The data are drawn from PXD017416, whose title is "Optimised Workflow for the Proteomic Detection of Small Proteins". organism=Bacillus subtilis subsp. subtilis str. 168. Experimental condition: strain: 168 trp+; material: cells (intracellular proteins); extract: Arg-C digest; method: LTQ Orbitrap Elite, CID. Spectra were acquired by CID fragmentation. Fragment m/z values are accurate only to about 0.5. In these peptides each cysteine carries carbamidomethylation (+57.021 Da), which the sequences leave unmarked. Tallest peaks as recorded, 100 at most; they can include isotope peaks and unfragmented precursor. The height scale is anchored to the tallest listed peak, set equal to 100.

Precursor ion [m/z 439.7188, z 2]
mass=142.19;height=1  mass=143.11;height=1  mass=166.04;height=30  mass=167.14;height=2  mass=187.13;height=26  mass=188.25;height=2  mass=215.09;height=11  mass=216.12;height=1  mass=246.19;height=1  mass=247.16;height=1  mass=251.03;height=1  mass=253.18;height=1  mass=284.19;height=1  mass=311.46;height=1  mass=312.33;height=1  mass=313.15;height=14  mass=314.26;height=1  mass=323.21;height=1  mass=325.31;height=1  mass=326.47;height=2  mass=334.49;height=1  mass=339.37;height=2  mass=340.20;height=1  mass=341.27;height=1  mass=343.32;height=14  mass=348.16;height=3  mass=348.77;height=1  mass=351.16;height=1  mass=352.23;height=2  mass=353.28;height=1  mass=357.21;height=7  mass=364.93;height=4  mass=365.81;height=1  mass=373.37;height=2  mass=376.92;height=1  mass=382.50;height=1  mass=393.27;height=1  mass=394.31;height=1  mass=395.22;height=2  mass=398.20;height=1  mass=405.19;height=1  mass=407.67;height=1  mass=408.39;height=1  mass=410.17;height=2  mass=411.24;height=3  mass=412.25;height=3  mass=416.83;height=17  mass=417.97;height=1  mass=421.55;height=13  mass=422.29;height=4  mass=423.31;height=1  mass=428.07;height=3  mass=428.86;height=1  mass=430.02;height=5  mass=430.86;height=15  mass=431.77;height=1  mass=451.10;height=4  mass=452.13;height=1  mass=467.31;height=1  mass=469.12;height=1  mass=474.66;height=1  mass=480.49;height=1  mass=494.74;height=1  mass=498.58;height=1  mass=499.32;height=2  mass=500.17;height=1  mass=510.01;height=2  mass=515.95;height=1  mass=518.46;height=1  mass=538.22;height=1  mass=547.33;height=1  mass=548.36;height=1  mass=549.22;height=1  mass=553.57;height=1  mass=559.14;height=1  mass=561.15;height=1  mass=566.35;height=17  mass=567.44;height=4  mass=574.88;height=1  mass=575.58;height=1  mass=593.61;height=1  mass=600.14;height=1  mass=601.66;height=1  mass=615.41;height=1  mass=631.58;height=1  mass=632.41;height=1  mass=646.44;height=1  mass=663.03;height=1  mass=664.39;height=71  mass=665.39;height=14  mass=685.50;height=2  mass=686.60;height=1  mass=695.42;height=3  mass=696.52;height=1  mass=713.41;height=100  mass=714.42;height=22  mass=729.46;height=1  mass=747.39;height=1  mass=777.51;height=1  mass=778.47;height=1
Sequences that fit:
#1 TIDHVFF [fairly confident, 90%]
PTMs: none
Chemical formula: C43H59N9O11
Calculated mass: 877.4334 Da
Matched intensity: 69%
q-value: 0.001
Protein match: Fructosamine deglycase FrlB (frlB, O32157)
Measured neutral mass: 877.423 Da
Peptide ends: one end was not made by the enzyme
Stretches of unproven order: T1-I2, D3-H4
What each peak is: 166.04: y1, 187.13: a2, 215.09: b2, 313.15: y2, 357.21: b6^2+, 412.25: y3, 430.86: parent-H2O^2+, 566.35: b5, 567.44: b5 M+1, 664.39: y5, 665.39: y5 M+1, 695.42: b6-H2O, 696.52: b6-H2O M+1, 713.41: b6, 714.42: b6 M+1